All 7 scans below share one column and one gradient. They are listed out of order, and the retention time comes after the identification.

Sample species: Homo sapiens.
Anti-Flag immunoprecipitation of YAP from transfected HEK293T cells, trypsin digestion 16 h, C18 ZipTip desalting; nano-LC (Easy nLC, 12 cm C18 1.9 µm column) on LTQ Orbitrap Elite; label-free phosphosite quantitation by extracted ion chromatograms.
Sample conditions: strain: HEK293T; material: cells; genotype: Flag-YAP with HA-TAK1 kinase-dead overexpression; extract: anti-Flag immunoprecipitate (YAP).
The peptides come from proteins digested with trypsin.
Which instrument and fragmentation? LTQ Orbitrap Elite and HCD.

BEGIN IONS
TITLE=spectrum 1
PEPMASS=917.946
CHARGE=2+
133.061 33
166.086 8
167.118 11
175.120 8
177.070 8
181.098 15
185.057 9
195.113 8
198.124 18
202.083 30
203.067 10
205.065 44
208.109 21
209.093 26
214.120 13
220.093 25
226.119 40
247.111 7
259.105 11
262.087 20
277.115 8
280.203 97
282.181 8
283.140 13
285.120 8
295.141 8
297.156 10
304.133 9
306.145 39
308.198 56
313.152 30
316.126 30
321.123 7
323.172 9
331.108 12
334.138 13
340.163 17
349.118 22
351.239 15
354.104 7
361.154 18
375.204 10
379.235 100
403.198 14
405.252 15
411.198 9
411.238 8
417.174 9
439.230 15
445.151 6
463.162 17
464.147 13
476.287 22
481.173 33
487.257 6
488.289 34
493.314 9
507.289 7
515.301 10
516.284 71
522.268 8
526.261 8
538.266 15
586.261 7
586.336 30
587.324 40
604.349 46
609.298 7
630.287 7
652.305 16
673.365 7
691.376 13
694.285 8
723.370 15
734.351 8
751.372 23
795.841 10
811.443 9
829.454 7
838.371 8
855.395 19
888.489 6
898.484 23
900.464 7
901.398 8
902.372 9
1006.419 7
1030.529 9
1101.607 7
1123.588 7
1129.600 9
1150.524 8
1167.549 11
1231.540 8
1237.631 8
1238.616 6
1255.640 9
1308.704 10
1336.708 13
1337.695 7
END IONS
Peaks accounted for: {"y1": 133.06, "y2": 220.09, "y3": 277.12, "y4": 334.14, "y5": 481.17, "y8": 694.29, "y11": 1006.42, "y13": 1231.54, "b2": 226.12, "b3": 323.17, "b6": 604.35, "b8": 829.45, "b13": 1255.64, "y2-H2O": 202.08, "y2-NH3": 203.07, "y3-H2O": 259.11, "y4-H2O": 316.13, "y5-CH4SO": 417.17, "y5-H2O": 463.16, "y5-NH3": 464.15, "y8-CH4SO": 630.29, "y10-CH4SO": 855.40, "y10-NH3": 902.37, "y13-CH4SO": 1167.55, "b2-H2O": 208.11, "b2-NH3": 209.09, "b3-NH3": 306.15, "b4-NH3": 403.20, "b5-H2O": 515.30, "b5-NH3": 516.28, "b6-H2O": 586.34, "b6-NH3": 587.32, "b8-H2O": 811.44, "b9-H2O": 898.48, "b11-H2O": 1123.59, "b13-H2O": 1237.63, "b13-NH3": 1238.62, "b14-H2O": 1336.71, "b14-NH3": 1337.70, "a2": 198.12, "int(PP-CO)": 167.12, "int(M(+15.99)G-CO)": 177.07, "int(PP)": 195.11, "int(M(+15.99)G)": 205.07, "int(GGV)": 214.12, "int(VM(+15.99))": 247.11, "int(M(+15.99)GG)": 262.09, "int(PLA)": 282.18, "int(PQG)": 283.14, "int(PQS-H2O)": 295.14, "int(APQ)": 297.16, "int(GVM(+15.99))": 304.13, "int(PPL)": 308.20, "int(PQS)": 313.15, "int(PQGG)": 340.16, "int(M(+15.99)GGS)": 349.12, "int(GGVM(+15.99))": 361.15, "int(PPLA)": 379.24, "int(PPPL)": 405.25, "int(PQGGV)": 439.23, "int(PPPLA)": 476.29, "int(PQSPQ)": 538.27}
Possible peptides:
1. QPPPLAPQSPQGGVM(+15.99)GGSN [99%]
Retention time: 31.5 min

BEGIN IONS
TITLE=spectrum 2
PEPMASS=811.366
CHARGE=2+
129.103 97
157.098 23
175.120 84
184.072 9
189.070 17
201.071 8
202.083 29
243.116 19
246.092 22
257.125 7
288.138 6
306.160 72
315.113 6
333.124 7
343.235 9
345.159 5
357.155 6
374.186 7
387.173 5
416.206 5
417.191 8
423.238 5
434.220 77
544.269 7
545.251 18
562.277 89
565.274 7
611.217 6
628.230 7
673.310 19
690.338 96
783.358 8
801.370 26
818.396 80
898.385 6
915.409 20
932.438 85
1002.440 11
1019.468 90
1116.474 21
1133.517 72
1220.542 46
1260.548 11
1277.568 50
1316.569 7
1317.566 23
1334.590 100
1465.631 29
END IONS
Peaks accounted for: {"y1": 175.12, "y2": 306.16, "y3": 434.22, "y4": 562.28, "y5": 690.34, "y6": 818.40, "y7": 932.44, "y8": 1019.47, "y9": 1133.52, "y10": 1220.54, "y11": 1277.57, "y12": 1334.59, "y13": 1465.63, "b2": 157.10, "b3": 288.14, "b4": 345.16, "b13": 1316.57, "y3-H2O": 416.21, "y3-NH3": 417.19, "y4-H2O": 544.27, "y4-NH3": 545.25, "y5-NH3": 673.31, "y6-NH3": 801.37, "y7-NH3": 915.41, "y8-NH3": 1002.44, "y11-NH3": 1260.55, "y12-NH3": 1317.57, "a2": 129.10, "int(SN-H2O)": 184.07, "int(MG)": 189.07, "int(SN)": 202.08, "int(MGG)": 246.09, "int(QQ)": 257.13, "int(MGGS)": 333.12}
Possible peptides:
1. GVMGGSNSNQQQQMR [99%]
Retention time: 11.0 min

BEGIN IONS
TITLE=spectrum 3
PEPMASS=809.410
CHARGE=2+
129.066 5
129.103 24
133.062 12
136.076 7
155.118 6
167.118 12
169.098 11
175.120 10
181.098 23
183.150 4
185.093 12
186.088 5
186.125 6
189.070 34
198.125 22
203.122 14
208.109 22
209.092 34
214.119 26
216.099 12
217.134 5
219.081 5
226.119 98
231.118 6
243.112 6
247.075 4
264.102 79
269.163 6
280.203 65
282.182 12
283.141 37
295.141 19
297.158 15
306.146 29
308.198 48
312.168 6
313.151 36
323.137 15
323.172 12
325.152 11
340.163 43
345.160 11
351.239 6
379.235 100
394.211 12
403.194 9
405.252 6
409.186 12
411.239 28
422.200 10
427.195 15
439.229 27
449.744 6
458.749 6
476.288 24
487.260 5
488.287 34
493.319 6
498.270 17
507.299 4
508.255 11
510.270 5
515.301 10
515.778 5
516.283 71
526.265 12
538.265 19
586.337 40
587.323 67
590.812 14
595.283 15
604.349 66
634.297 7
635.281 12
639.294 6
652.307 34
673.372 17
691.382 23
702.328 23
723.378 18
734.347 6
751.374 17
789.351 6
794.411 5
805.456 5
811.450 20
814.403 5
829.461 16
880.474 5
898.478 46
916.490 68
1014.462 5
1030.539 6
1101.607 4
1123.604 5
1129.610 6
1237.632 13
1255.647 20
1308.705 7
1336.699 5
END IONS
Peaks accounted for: {"y2": 133.06, "y3": 264.10, "y8": 702.33, "y9": 789.35, "y11": 1014.46, "b2": 226.12, "b3": 323.17, "b6": 604.35, "b8": 829.46, "b9": 916.49, "b13": 1255.65, "y4-H2O": 345.16, "b2-H2O": 208.11, "b2-NH3": 209.09, "b3-NH3": 306.15, "b4-NH3": 403.19, "b5-H2O": 515.30, "b5-NH3": 516.28, "b6-H2O": 586.34, "b6-NH3": 587.32, "b8-H2O": 811.45, "b9-H2O": 898.48, "b11-H2O": 1123.60, "b13-H2O": 1237.63, "b14-H2O": 1336.70, "a2": 198.13, "int(AP)": 169.10, "int(SP)": 185.09, "int(QG)": 186.09, "int(MG)": 189.07, "int(VM-CO)": 203.12, "int(GGV)": 214.12, "int(QS)": 216.10, "int(VM)": 231.12, "int(PLA)": 282.18, "int(PQG)": 283.14, "int(PQS-H2O)": 295.14, "int(APQ)": 297.16, "int(PPL)": 308.20, "int(PQS)": 313.15, "int(PQGG)": 340.16, "int(PPLA)": 379.24, "int(PPPL)": 405.25, "int(PQGGV)": 439.23, "int(PPPLA)": 476.29, "int(PQSPQ)": 538.27, "int(PQSPQG)": 595.28}
Possible peptides:
1. QPPPLAPQSPQGGVMGG [99%]
Retention time: 43.3 min

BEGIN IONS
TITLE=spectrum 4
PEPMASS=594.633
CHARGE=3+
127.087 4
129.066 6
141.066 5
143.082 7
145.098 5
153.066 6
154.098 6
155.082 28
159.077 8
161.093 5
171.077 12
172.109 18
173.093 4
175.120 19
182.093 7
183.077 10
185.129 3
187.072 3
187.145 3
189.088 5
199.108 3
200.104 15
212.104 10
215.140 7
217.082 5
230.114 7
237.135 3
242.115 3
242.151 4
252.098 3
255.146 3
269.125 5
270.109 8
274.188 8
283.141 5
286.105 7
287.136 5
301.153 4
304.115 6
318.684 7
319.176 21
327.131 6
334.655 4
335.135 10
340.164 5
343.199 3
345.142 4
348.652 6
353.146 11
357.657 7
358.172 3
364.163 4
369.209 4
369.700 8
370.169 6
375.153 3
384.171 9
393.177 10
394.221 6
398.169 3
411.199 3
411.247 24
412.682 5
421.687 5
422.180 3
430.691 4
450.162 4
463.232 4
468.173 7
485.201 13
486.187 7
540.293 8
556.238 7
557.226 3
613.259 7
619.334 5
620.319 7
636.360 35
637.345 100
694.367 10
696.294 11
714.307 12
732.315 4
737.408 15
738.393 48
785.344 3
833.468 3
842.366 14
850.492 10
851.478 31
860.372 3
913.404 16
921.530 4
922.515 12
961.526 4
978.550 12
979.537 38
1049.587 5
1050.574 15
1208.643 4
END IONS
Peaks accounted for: {"y1": 175.12, "y2": 274.19, "y3": 411.25, "y4": 540.29, "y5": 637.35, "y5++": 319.18, "y6": 738.39, "y6++": 369.70, "y7": 851.48, "y8": 922.52, "y9": 979.54, "y10": 1050.57, "y12": 1208.64, "b2": 200.10, "b3": 287.14, "b8": 732.32, "b10": 860.37, "y3-NH3": 394.22, "y5-NH3": 620.32, "y7-H2O": 833.47, "y9-H2O": 961.53, "b2-H2O": 182.09, "b2-NH3": 183.08, "b3-H2O": 269.13, "b3-NH3": 270.11, "b5-H2O": 485.20, "b5-NH3": 486.19, "b6-H2O": 556.24, "b6-NH3": 557.23, "b7-H2O": 613.26, "b8-H2O": 714.31, "b9-H2O": 785.34, "b10-H2O": 842.37, "b11-H2O": 913.40, "a2": 172.11, "int(AG)": 129.07, "int(AS-H2O)": 141.07, "int(TA-CO)": 145.10, "int(TA-H2O)": 155.08, "int(AS)": 159.08, "int(ST-CO)": 161.09, "int(ST-H2O)": 171.08, "int(TA)": 173.09, "int(AL)": 185.13, "int(DA)": 187.07, "int(LT-CO)": 187.15, "int(ST)": 189.09, "int(TP)": 199.11, "int(AGT-H2O)": 212.10, "int(LT)": 215.14, "int(TD)": 217.08, "int(AGT)": 230.11, "int(HV)": 237.14, "int(GAL)": 242.15, "int(STD-H2O)": 286.11, "int(AGTA)": 301.15, "int(STD)": 304.12, "int(GALT)": 343.20, "int(TDAG)": 345.14, "int(PQ(+0.98)H)": 364.16, "int(ASTD)": 375.15, "int(PQ(+0.98)HV)": 463.23}
Possible peptides:
1. QASTDAGTAGALTPQ(+0.98)HVR [99%]
Retention time: 22.4 min

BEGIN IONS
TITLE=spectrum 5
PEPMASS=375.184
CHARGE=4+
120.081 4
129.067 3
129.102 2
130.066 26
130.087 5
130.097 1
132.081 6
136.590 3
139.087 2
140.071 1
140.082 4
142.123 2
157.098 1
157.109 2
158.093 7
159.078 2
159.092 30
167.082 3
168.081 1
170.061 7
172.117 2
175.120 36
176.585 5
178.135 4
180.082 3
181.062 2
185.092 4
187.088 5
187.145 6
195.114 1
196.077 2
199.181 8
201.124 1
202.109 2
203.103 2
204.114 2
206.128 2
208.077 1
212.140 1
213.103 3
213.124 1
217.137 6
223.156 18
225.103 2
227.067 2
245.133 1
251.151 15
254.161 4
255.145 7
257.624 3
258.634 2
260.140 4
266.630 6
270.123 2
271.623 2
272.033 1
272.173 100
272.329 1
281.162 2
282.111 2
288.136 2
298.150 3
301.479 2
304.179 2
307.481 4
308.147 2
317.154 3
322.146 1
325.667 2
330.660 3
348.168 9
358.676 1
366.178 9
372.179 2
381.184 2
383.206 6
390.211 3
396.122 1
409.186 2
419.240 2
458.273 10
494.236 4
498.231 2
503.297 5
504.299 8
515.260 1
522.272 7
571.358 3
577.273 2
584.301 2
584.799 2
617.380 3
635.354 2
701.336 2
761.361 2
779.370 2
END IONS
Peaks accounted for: {"y1": 175.12, "y2": 272.17, "y2++": 136.59, "y4": 515.26, "y5": 701.34, "b2": 251.15, "b3": 366.18, "b4": 494.24, "b5++": 298.15, "y1-H2O": 157.11, "y1-NH3": 158.09, "y2-H2O": 254.16, "y2-NH3": 255.15, "y4-NH3": 498.23, "b3-H2O": 348.17, "b5-H2O": 577.27, "b7-H2O": 779.37, "a2": 223.16, "int(TT-H2O)": 185.09, "int(TT)": 203.10, "int(TW-CO)": 260.14, "int(TW-H2O)": 270.12, "int(TW)": 288.14, "immonium W": 159.09}
Possible peptides:
1. HIDQTTTWQDPR [99%]
Retention time: 22.9 min

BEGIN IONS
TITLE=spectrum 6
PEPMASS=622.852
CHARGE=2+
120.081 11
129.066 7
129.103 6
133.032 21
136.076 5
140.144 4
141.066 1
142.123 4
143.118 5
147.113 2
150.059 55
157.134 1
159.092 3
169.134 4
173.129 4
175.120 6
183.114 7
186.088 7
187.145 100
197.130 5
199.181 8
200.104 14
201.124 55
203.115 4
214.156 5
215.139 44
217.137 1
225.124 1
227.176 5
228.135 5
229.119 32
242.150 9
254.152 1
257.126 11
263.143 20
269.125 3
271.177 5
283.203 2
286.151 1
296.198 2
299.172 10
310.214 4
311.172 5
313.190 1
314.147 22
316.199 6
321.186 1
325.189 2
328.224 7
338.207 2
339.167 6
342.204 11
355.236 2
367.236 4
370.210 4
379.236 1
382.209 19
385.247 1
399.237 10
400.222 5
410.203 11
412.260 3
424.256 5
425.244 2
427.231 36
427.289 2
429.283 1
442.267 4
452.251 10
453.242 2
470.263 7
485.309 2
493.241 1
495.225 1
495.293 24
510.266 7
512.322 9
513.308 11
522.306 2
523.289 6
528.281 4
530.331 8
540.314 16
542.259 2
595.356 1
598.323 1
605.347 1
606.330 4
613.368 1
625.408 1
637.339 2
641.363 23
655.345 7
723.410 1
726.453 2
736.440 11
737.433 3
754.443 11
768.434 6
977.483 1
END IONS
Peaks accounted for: {"y1": 150.06, "y2": 263.14, "b2": 215.14, "b3": 328.22, "b4": 385.25, "b5": 442.27, "b6": 513.31, "b7": 641.36, "b8": 754.44, "b2-H2O": 197.13, "b3-H2O": 310.21, "b4-H2O": 367.24, "b5-H2O": 424.26, "b6-H2O": 495.29, "b8-H2O": 736.44, "a2": 187.15, "a6": 485.31, "a7": 613.37, "a8": 726.45, "int(GGA)": 186.09, "int(IGG)": 228.14, "int(GAQ)": 257.13, "int(IGGA)": 299.17, "int(AQI)": 313.19, "int(GGAQ)": 314.15, "int(IID)": 342.20, "int(QII)": 355.24, "int(GAQI)": 370.21, "int(QIID)": 470.26}
Possible peptides:
1. TIIGGAQIIDLM [99%]
Retention time: 69.4 min

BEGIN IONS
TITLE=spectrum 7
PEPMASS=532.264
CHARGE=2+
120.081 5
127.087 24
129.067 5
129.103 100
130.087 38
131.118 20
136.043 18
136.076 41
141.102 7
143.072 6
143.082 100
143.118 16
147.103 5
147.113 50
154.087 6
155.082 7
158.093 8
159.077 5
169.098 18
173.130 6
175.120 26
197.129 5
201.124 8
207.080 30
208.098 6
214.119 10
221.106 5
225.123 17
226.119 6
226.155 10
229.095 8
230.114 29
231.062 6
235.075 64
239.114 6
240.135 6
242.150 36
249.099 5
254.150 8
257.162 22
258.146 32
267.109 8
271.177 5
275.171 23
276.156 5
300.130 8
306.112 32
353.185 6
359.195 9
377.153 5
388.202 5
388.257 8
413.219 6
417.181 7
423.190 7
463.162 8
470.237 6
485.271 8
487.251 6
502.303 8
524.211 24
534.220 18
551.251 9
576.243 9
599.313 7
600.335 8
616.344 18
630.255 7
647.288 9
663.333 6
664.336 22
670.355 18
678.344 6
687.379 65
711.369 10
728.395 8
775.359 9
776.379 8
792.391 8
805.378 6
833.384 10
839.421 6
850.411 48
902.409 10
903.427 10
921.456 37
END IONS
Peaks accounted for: {"y1": 147.11, "y2": 275.17, "y3": 388.26, "y4": 502.30, "y5": 616.34, "y6": 687.38, "y7": 850.41, "y8": 921.46, "b2": 143.08, "b3": 214.12, "b4": 377.15, "y1-H2O": 129.10, "y1-NH3": 130.09, "y2-H2O": 257.16, "y2-NH3": 258.15, "y4-NH3": 485.27, "y5-NH3": 599.31, "y6-NH3": 670.36, "y7-NH3": 833.38, "int(ANN)": 300.13, "int(AAM(+31.99))": 306.11, "int(M(+31.99)ANN)": 463.16, "int(NNLQ)": 470.24}
Possible peptides:
1. AAAM(+31.99)ANNLQK [90%]
Retention time: 6.2 min